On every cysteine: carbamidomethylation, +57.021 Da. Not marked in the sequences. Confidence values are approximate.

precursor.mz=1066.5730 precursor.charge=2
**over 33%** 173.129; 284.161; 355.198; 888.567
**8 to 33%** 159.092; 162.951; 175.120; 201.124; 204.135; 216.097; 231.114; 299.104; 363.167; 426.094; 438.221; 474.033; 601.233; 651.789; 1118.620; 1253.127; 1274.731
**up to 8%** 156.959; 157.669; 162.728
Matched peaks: [(173.129, "a2+"), (175.120, "y1+"), (201.124, "b2+"), (284.161, "b3-H2O+"), (355.198, "b4-H2O+"), (888.567, "y8+"), (1118.620, "y10+")]
Possible identities:
  SLTAVSNNAGVDDFGLGLLLR: probable
Monoisotopic mass: 2131.1273 Da; Mass error: +1.9 ppm; Share of listed intensity explained: 58%; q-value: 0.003; Measured neutral mass: 2131.131 Da; Stretches of unproven order: S1-L2, T3-V11, F14-L20

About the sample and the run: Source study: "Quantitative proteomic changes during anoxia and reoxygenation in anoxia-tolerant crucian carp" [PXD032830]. Tissue lysis, acetone precipitation, reduction and alkylation, trypsin digestion, ZipTip C18 cleanup; nano-LC on a 50 cm PepMap C18 column with a Q Exactive, data-dependent top-10 HCD, label-free quantification. Conditions of this sample: organism: Carassius carassius. Protease for the digest: trypsin. The instrument was Q Exactive.